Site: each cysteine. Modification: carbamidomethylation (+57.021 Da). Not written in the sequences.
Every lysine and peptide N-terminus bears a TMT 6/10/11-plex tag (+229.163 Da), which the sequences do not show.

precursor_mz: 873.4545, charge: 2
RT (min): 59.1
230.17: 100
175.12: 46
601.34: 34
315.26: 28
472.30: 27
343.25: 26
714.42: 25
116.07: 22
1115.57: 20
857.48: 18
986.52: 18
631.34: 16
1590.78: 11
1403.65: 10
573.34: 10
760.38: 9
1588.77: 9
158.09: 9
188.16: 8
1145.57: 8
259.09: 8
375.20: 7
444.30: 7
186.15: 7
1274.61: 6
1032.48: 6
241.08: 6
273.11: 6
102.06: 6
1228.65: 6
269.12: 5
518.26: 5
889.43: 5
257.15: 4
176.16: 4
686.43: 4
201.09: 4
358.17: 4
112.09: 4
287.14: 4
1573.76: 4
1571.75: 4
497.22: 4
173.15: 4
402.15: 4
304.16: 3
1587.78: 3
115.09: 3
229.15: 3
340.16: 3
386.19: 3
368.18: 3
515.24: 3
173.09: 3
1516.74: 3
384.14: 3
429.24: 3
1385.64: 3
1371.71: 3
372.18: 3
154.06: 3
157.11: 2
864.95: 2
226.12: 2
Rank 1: IEELE[+14.0157]EEIE[+14.0157]AER
Posterior probability: 45%
Alternatives: IEELE[+14.0157]EELE[+14.0157]AER [45%]
The I/L forms fit the peaks equally well.
Peak labels for the leading candidate: 175.12: y1 | 304.16: y2 | 375.20: y3 | 518.26: y4 | 631.34: y5 | 760.38: y6 | 889.43: y7 | 1032.48: y8 | 1145.57: y9 | 1274.61: y10 | 1403.65: y11 | 343.25: b1 | 472.30: b2 | 601.34: b3 | 714.42: b4 | 857.48: b5 | 986.52: b6 | 1115.57: b7 | 1228.65: b8 | 1371.71: b9 | 157.11: y1-H2O | 158.09: y1-NH3 | 287.14: y2-NH3 | 358.17: y3-NH3 | 1385.64: y11-H2O | 315.26: a1 | 444.30: a2 | 573.34: a3 | 686.43: a4 | 173.09: internal-AE-CO | 201.09: internal-AE | 229.15: internal-LE[+14.0157]-CO | 241.08: internal-EE-H2O | 257.15: internal-LE[+14.0157] | 259.09: internal-EE | 273.11: internal-E[+14.0157]E | 368.18: internal-ELE[+14.0157]-H2O | 372.18: internal-EEL | 384.14: internal-E[+14.0157]EE-H2O | 386.19: internal-ELE[+14.0157] | 402.15: internal-E[+14.0157]EE | 515.24: internal-EELE[+14.0157] | 102.06: imm. E | 112.09: imm. R-NH3 | 230.17: intact tag

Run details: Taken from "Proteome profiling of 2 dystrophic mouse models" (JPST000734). The sample is from Mus musculus. Recorded for this sample: strain: C57BL/6 background; material: tibialis anterior muscle; health: mixed: healthy and Duchenne muscular dystrophy models; time: 80 weeks of age; multiplexed genotypes: wild type, mdx, mdx52 (3 mice each); fraction: IEF fraction 17. Digestion enzyme: trypsin. Spectra were recorded on Q Exactive using HCD fragmentation.